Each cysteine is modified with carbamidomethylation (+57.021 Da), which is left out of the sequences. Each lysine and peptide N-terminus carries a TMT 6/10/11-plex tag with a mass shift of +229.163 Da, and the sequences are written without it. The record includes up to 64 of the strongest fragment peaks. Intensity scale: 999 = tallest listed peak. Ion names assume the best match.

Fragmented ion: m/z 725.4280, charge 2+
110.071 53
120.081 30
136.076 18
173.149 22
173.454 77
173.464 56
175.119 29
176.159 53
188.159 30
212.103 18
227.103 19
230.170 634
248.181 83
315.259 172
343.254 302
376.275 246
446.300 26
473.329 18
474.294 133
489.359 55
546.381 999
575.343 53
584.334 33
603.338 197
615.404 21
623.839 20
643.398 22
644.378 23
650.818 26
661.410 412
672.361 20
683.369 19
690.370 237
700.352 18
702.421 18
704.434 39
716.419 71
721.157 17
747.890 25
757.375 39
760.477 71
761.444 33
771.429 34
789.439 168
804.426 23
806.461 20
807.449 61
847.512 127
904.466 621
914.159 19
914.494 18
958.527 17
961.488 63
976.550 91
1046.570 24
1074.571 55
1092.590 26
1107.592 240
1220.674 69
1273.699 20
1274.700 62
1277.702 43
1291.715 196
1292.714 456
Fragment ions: y1 at 376.275, y2 at 489.359, y3 at 546.381, y4 at 661.410, y5 at 760.477, y6 at 847.512, y7 at 976.550, y8 at 1107.592, b1 at 343.254, b2 at 474.294, b3 at 603.338, b4 at 690.370, b5 at 789.439, b6 at 904.466, b7 at 961.488, b8 at 1074.571, y4-H2O at 643.398, y4-NH3 at 644.378, b4-H2O at 672.361, b5-H2O at 771.429, a1 at 315.259, a2 at 446.300, a3 at 575.343, a5 at 761.444, a8 at 1046.570, prec-H2O^2 at 716.419, intact tag at 230.170
First choice: IMESVN(deam)GLK
Match probability: 0.99
Chemical formula: C58[13C]8H114N12[15N]2O19S
Calculated mass: 1448.8314 Da
Precursor mass error: +6.9 ppm
Intensity explained: 74%
Cleavages seen: 8 of 8
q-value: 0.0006
Protein match: Superkiller complex protein 2 (SKIC2, Q15477)
Measured neutral mass: 1448.841 Da
Order taken from the database: none

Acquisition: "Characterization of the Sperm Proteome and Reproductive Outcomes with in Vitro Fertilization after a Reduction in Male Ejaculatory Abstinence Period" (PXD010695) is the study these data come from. Taxonomy: Homo sapiens. The sample: material: sperm from semen; clinical group: normal. The enzyme used for digestion was trypsin. The mass spectrometer used was Orbitrap Fusion, with HCD as the fragmentation method.